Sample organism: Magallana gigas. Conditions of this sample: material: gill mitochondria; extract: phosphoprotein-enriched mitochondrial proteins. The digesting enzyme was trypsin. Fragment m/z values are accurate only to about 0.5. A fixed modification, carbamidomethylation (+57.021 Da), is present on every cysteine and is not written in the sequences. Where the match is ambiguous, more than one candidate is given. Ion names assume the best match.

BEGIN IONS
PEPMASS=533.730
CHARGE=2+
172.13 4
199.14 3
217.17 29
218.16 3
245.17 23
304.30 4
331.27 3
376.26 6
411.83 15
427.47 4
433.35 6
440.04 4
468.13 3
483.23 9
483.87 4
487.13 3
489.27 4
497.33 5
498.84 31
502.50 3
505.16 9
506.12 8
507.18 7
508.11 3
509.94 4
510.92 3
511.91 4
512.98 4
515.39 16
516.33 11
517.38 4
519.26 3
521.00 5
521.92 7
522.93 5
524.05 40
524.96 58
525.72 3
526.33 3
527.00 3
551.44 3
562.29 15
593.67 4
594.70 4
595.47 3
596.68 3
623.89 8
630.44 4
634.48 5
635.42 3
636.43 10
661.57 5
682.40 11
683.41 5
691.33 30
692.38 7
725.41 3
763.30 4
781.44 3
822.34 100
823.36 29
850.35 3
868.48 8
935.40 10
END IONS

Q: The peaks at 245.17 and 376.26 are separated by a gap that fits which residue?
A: Delta = 131.09; match: methionine (M) (residue mass 131.04).

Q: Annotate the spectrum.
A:
  217.17 a2
  245.17 b2
  304.30 y2
  376.26 b3
  411.83 y6++
  433.35 y3
  505.16 b4
  524.96 prec-H2O++
  562.29 y4
  691.33 y5
  692.38 y5 iso1
  763.30 b6
  822.34 y6
  823.36 y6 iso1
  935.40 y7

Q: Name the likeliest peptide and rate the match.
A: MLMEEEER
Estimated confidence: 0.99
Lower-ranked matches: -

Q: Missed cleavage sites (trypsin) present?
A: Missed sites: 0.

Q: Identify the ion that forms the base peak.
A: m/z 822.34 = y6; the last 6 residues (MEEEER), charge 1+.

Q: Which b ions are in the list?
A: b2, b3, b4 and b6.